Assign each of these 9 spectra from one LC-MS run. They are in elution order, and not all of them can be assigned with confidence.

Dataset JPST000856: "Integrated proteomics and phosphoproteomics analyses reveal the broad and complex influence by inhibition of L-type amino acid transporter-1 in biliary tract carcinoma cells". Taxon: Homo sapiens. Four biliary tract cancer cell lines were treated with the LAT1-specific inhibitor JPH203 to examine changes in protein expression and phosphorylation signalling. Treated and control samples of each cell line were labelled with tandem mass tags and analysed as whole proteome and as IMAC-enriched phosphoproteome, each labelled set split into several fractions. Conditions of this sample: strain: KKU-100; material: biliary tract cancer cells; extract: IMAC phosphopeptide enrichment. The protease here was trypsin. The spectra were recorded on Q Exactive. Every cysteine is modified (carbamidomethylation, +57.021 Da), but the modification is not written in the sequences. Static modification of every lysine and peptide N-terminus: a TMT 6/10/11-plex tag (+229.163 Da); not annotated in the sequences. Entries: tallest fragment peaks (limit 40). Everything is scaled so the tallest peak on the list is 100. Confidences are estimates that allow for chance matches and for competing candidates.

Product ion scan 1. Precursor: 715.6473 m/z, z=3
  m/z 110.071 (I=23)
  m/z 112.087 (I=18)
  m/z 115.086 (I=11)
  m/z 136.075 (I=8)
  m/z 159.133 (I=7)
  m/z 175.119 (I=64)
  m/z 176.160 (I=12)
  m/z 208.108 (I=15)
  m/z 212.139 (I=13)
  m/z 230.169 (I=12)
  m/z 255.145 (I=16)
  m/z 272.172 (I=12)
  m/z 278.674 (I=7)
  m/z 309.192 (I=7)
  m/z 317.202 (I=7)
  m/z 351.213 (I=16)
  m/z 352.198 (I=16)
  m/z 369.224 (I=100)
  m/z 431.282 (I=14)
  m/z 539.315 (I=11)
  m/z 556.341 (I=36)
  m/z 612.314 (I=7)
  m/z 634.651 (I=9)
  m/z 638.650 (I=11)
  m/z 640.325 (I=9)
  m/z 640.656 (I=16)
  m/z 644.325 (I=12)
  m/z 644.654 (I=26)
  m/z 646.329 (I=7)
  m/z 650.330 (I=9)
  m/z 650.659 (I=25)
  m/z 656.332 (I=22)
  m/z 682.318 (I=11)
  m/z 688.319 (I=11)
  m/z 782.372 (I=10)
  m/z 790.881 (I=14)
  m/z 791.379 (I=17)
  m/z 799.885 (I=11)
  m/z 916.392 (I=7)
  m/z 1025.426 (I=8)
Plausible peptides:
1. SRT[+79.9663]PSRHSCSGSS[+79.9663]PPR: 65%
2. SRT[+79.9663]PSRHSCS[+79.9663]GSSPPR: 5%
Ions assigned (top candidate): 369.224 y3, 175.119 y1, 556.341 b3-H3PO4, 110.071 Imm-H, 112.087 Imm-R-NH3, 351.213 y3-H2O, 255.145 y2-NH3, 352.198 y3-NH3, 230.169 tag ion, 272.172 y2, 278.674 b3-H3PO4^2, 317.202 b1, 916.392 y9-H3PO4

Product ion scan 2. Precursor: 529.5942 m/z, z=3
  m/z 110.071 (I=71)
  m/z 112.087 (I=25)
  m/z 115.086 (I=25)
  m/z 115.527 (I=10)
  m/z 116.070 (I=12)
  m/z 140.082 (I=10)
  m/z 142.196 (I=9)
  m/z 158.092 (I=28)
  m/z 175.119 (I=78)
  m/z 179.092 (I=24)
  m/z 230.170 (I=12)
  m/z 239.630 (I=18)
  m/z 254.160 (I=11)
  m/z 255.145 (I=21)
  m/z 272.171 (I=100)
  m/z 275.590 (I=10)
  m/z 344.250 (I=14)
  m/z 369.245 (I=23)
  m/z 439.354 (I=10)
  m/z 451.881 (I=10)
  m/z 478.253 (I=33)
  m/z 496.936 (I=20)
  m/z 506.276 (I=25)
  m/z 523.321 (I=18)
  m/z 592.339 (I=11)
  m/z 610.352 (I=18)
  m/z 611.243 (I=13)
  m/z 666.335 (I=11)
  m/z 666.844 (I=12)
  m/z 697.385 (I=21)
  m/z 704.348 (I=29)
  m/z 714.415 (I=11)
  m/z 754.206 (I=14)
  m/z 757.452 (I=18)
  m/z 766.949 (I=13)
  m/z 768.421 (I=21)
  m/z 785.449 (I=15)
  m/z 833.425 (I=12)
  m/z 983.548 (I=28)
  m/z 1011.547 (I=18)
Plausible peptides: none found

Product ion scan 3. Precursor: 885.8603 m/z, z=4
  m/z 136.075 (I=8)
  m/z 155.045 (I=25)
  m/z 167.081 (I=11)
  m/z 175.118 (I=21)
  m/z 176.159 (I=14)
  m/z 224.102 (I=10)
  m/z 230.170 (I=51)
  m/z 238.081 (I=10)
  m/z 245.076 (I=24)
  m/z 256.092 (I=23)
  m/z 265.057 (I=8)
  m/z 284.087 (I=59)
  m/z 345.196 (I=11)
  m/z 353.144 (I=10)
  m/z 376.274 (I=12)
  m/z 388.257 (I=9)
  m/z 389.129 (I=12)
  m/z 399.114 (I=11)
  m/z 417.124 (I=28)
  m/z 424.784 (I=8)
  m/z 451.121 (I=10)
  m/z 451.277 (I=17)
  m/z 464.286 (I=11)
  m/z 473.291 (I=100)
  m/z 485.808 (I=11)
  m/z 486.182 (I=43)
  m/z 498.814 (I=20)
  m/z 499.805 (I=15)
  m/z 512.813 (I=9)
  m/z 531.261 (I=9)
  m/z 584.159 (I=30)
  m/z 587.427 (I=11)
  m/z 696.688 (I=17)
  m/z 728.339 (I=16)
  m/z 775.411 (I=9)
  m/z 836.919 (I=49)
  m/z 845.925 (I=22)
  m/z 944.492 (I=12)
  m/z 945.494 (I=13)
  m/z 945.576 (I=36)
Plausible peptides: no reliable match

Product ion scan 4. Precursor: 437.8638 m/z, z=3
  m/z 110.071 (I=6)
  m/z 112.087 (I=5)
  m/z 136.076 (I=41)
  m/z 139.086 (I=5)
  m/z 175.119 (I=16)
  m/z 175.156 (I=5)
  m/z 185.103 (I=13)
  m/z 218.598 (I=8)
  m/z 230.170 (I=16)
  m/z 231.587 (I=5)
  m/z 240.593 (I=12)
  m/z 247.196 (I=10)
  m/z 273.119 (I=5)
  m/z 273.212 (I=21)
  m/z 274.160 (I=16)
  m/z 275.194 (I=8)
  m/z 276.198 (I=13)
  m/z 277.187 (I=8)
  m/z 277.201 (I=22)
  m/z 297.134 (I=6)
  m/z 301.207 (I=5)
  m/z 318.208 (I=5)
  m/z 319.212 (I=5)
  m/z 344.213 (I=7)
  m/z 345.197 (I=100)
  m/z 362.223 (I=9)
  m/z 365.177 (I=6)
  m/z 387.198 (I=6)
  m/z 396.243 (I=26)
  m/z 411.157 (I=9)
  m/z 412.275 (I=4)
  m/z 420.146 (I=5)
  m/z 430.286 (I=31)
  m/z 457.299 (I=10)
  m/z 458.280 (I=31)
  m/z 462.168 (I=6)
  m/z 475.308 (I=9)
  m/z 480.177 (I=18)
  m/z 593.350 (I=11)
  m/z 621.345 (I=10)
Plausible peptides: no confident match

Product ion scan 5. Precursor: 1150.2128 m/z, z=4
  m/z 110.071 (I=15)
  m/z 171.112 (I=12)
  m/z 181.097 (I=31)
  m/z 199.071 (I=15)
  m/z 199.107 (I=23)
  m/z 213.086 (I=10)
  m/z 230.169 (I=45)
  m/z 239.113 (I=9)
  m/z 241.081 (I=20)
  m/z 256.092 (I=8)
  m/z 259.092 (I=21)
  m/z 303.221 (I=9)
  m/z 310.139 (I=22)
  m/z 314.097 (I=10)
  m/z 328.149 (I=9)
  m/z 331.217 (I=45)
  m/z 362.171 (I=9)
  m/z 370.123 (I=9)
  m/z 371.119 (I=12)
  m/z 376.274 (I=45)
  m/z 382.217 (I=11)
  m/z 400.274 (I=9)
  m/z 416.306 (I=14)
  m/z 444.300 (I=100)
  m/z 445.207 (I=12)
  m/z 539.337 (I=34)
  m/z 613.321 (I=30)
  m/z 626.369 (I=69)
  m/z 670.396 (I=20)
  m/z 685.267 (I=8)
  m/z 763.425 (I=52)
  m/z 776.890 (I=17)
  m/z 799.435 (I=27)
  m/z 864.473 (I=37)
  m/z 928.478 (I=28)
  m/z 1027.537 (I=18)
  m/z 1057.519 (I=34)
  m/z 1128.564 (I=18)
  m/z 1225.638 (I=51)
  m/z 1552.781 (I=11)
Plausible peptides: no confident match

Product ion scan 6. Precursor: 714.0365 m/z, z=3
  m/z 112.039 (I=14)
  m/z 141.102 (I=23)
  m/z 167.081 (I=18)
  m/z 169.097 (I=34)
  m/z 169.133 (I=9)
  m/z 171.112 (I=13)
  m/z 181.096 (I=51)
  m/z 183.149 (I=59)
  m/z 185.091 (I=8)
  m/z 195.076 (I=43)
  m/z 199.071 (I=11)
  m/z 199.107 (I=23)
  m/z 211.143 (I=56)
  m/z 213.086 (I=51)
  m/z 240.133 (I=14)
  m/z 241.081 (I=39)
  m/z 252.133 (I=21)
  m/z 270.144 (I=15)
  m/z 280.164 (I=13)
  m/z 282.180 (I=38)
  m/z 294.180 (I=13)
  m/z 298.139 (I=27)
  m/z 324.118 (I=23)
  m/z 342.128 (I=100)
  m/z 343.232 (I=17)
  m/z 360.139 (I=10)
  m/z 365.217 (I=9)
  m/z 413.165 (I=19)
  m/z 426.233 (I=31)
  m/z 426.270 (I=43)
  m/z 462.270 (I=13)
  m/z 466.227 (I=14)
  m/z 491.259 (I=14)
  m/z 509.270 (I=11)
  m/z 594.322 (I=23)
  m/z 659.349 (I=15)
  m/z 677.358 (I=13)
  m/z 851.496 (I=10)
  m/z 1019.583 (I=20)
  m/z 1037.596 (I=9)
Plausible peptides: not identified

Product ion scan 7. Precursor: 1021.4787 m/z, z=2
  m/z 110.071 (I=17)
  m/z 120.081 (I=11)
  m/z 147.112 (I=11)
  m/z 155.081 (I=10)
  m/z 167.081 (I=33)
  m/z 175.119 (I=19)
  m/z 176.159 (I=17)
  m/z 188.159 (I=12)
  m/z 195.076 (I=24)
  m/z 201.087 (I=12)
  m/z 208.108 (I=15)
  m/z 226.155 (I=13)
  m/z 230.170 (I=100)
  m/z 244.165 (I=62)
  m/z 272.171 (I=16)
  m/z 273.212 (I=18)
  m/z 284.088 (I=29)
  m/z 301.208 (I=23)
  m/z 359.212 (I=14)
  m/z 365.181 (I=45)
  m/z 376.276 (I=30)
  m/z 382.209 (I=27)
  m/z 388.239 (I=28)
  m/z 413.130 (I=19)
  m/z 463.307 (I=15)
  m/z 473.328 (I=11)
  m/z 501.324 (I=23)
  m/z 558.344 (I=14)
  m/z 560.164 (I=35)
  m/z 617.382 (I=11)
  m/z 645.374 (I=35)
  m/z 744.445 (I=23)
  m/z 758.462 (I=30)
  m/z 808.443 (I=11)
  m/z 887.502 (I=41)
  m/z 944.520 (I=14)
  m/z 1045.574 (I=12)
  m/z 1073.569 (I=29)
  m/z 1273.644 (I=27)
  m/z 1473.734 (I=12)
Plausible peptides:
1. SAGSILGESS[+79.9663]T[+79.9663]EASK: 30%
2. SAGSILGES[+79.9663]S[+79.9663]TEASK: 25%
3. SAGSILGES[+79.9663]ST[+79.9663]EASK: 25%
Ions assigned (top candidate): 230.170 tag ion, 645.374 b5, 376.276 y1, 758.462 b6, 388.239 b2, 463.307 y2, 944.520 b8, 617.382 a5

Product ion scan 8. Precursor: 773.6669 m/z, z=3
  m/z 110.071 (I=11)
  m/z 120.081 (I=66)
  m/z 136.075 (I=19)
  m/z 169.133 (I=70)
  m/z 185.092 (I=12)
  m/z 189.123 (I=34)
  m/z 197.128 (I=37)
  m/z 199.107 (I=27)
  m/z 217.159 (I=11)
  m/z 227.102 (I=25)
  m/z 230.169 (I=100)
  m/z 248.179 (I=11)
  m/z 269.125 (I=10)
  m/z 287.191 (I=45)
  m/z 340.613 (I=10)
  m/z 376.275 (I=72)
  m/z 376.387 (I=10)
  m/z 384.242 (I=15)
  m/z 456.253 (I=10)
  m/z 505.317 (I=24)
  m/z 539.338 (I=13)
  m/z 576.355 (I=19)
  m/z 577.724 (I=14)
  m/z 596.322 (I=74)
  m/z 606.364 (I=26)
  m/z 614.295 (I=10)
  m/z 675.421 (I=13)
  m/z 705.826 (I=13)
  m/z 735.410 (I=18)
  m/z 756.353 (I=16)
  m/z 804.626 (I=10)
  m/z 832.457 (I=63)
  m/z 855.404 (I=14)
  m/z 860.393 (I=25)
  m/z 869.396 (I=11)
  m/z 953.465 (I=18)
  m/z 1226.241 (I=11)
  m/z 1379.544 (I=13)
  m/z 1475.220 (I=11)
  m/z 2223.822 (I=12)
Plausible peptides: no confident match

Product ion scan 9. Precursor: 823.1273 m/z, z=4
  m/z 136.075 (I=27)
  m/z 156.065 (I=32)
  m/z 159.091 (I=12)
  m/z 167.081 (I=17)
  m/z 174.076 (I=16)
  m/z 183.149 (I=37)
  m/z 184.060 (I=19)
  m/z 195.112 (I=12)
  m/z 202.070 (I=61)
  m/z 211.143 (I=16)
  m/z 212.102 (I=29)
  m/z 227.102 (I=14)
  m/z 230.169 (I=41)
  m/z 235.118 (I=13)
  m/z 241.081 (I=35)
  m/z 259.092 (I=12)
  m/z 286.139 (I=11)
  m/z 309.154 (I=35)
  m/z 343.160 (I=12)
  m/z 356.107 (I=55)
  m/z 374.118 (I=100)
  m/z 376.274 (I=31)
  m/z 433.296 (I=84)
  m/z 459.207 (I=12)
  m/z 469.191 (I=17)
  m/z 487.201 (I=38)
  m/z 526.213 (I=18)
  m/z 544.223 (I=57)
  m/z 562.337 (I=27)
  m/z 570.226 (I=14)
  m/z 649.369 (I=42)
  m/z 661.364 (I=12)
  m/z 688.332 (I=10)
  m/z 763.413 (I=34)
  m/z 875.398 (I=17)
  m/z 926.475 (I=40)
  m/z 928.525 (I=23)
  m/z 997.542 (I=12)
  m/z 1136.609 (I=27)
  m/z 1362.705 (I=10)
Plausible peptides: unidentified